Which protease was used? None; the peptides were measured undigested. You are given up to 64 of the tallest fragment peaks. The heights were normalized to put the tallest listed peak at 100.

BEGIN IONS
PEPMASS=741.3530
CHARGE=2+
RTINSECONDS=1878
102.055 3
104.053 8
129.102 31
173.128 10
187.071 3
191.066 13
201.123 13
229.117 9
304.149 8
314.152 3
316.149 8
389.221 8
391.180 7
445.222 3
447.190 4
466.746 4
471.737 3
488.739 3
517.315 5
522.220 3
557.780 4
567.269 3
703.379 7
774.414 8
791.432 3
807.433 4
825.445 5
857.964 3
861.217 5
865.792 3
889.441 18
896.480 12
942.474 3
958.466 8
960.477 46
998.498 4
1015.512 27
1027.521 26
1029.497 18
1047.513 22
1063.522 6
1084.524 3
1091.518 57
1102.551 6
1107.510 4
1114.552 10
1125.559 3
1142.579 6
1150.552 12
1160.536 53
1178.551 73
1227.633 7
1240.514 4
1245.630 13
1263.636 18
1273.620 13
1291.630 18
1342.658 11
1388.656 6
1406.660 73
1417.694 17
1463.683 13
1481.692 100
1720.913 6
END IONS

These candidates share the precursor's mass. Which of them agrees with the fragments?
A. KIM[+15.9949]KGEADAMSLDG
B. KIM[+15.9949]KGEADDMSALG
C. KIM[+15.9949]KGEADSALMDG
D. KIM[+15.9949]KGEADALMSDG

Candidate A, KIM[+15.9949]KGEADAMSLDG.

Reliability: high
Annotated peaks: [(102.055, "imm(E)"), (104.053, "imm(M)"), (173.128, "internal-SL-CO"), (187.071, "internal-GE"), (191.066, "y2"), (201.123, "internal-SL"), (229.117, "internal-LD"), (304.149, "y3"), (316.149, "internal-SLD"), (389.221, "b3"), (391.180, "y4"), (445.222, "b8++"), (447.190, "internal-MSLD"), (471.737, "b9-H2O++"), (517.315, "b4"), (522.220, "y5"), (703.379, "b6"), (774.414, "b7"), (825.445, "b8-CH4SO"), (889.441, "b8"), (896.480, "b9-CH4SO"), (942.474, "b9-H2O"), (960.477, "b9"), (1027.521, "b10-CH4SO"), (1063.522, "a10"), (1091.518, "b10"), (1114.552, "b11-CH4SO"), (1150.552, "a11"), (1160.536, "b11-H2O"), (1178.551, "b11"), (1227.633, "b12-CH4SO"), (1240.514, "y12"), (1263.636, "a12"), (1273.620, "b12-H2O"), (1291.630, "b12"), (1342.658, "b13-CH4SO"), (1388.656, "b13-H2O"), (1406.660, "b13"), (1481.692, "prec")]